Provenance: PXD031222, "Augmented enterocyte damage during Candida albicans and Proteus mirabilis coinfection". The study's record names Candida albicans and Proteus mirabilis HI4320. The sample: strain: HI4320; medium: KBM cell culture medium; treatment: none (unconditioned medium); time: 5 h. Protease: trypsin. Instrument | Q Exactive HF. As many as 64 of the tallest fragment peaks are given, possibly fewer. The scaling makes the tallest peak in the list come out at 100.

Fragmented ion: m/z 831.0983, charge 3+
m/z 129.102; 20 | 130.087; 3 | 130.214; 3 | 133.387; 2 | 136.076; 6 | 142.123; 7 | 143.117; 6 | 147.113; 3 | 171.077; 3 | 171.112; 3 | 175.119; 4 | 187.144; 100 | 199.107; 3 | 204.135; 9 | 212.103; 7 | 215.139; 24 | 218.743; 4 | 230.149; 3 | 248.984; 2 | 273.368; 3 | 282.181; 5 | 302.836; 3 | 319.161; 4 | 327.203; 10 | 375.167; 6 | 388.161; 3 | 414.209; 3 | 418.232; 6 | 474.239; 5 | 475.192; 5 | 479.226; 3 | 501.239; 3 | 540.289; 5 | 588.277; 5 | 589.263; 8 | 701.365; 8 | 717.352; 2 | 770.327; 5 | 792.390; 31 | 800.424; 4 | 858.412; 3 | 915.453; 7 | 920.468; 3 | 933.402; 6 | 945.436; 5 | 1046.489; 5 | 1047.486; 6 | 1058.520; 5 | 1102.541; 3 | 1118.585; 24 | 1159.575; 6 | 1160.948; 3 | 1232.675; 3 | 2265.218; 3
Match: TLTSGNVSSHYLIPTKPNYVDGK (very likely)
Modifications: none | Monoisotopic mass: 2490.2755 Da | Precursor error: -1.0 ppm | Matched intensity: 68% | Backbone bonds with an ion: 7 of 22 | Organism: Proteus mirabilis | Precursor neutral mass: 2490.273 Da | Order not fixed by the main ion series: T1-L2, T3-I13, P14-K16, P17-Y19
Peak labels:
m/z 129.102; 20 y1-H2O | 130.087; 3 y1-NH3 | 130.214; 3 n/a | 133.387; 2 n/a | 136.076; 6 imm Y | 142.123; 7 n/a | 143.117; 6 n/a | 147.113; 3 y1 | 171.077; 3 n/a | 171.112; 3 internal PT-CO | 175.119; 4 n/a | 187.144; 100 a2 | 199.107; 3 internal PT | 204.135; 9 y2 | 212.103; 7 internal PN | 215.139; 24 b2 | 218.743; 4 n/a | 230.149; 3 internal TK | 248.984; 2 n/a | 273.368; 3 n/a | 282.181; 5 n/a | 302.836; 3 n/a | 319.161; 4 y3 | 327.203; 10 internal PTK | 375.167; 6 internal PNY | 388.161; 3 internal SHY | 414.209; 3 n/a | 418.232; 6 y4 | 474.239; 5 n/a | 475.192; 5 internal SSHY | 479.226; 3 n/a | 501.239; 3 n/a | 540.289; 5 n/a | 588.277; 5 n/a | 589.263; 8 internal PNYVD | 701.365; 8 internal PTKPNY | 717.352; 2 n/a | 770.327; 5 n/a | 792.390; 31 y7 | 800.424; 4 n/a | 858.412; 3 n/a | 915.453; 7 n/a | 920.468; 3 n/a | 933.402; 6 n/a | 945.436; 5 n/a | 1046.489; 5 n/a | 1047.486; 6 n/a | 1058.520; 5 n/a | 1102.541; 3 n/a | 1118.585; 24 y10 | 1159.575; 6 n/a | 1160.948; 3 n/a | 1232.675; 3 n/a | 2265.218; 3 n/a